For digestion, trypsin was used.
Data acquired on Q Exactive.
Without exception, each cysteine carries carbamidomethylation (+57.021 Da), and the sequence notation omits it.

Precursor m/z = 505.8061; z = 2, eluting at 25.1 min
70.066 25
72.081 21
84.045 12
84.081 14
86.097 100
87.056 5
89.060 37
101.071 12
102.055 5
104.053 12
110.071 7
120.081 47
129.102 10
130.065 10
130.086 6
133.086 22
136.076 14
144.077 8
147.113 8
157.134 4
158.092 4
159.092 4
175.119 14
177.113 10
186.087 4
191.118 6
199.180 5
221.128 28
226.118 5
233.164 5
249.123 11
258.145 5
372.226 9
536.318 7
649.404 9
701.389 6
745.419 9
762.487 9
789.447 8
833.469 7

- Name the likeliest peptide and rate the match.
  TFILTFIR (confidence 0.99)

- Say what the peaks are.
  175.119 is y1 +R | 536.318 is y4 +TFI | 649.404 is y5 +L | 762.487 is y6 +I | 249.123 is b2 +TF | 158.092 is y1-NH3 | 221.128 is a2 | 86.097 is L/I immonium | 120.081 is F immonium

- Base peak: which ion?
  The peak at m/z 86.097 is L/I immonium: the immonium ion of leucine or isoleucine.